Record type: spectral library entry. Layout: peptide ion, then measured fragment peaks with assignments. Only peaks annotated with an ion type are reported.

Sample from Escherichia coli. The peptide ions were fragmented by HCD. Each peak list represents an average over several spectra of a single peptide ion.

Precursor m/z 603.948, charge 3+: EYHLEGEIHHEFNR
> 84.045 3 E-H2O immonium
> 86.097 46 L/I immonium
> 110.072 100 H immonium
> 112.087 3 R-NH3 immonium
> 120.081 5 F immonium
> 136.076 10 Y immonium
> 158.092 3 y1-NH3
> 175.119 15 y1
> 265.118 4 a2
> 351.669 8 y5^2
> 412.160 8 b3-H2O
> 420.199 5 y6^2
> 430.172 5 b3
> 436.230 5 y3
> 506.580 4 y12^3
> 565.273 9 y4
> 634.293 3 y10^2
> 690.836 4 y11^2
> 702.330 15 y5
> 839.388 5 y6
Probability: 0.99

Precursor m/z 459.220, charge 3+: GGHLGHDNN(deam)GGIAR
> 110.072 100 H immonium
> 167.092 7 internal GH-CO
> 175.119 31 y1
> 195.088 19 internal GH
> 224.115 8 a3
> 234.098 16 b3-H2O
> 246.155 15 y2
> 252.109 46 b3
> 280.140 23 b6^2
> 337.653 40 b7^2
> 394.674 13 b8^2
> 416.261 18 y4
> 421.207 15 y12^3
> 423.198 7 internal LGHD
> 452.187 14 b9^2
> 473.283 92 y5
> 477.723 16 y9^2
> 506.234 23 y10^2
> 562.775 17 y11^2
> 588.307 54 y6
> 685.322 8 y7-NH3
> 702.349 30 y7
> 817.378 23 y8
Probability: 0.98

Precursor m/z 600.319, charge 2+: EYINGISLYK
> 84.045 5 E-H2O immonium
> 84.081 9 K-NH3 immonium
> 86.097 100 L/I immonium
> 102.055 6 a1
> 129.102 25 y1-H2O
> 130.087 8 y1-NH3
> 136.076 42 Y immonium
> 147.113 17 y1
> 172.072 5 internal NG
> 200.139 11 internal IN-CO
> 228.135 13 internal IN
> 240.135 4 internal GIS-H2O
> 258.145 4 internal GIS
> 265.118 67 a2
> 275.103 10 b2-H2O
> 292.166 4 y2-H2O
> 293.113 23 b2
> 310.176 24 y2
> 372.189 4 internal NGIS
> 388.186 4 b3-H2O
> 423.261 8 y3
> 510.293 27 y4
> 559.252 9 b5-H2O
> 623.377 5 y5
> 680.398 22 y6
> 777.416 11 y7-NH3
> 794.441 39 y7
> 890.499 3 y8-NH3
> 907.525 17 y8
Probability: 0.99

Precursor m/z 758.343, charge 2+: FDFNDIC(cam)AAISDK
> 120.081 100 F immonium
> 129.102 10 y1-H2O
> 130.086 4 y1-NH3
> 147.113 10 y1
> 183.113 4 internal IS-H2O
> 201.123 8 internal IS
> 230.077 5 internal ND
> 234.124 6 internal FN-CO
> 235.108 34 a2
> 245.092 4 b2-H2O
> 262.117 9 internal FN
> 262.140 11 y2
> 263.103 39 b2
> 303.112 23 internal C(cam)AA
> 343.160 5 internal NDI
> 349.172 45 y3
> 410.170 4 b3
> 462.256 17 y4
> 533.293 16 y5
> 604.329 15 y6
> 622.215 5 b5-NH3
> 764.362 38 y7
> 877.446 16 y8
> 992.472 14 y9
> 1106.516 13 y10
Probability: 0.99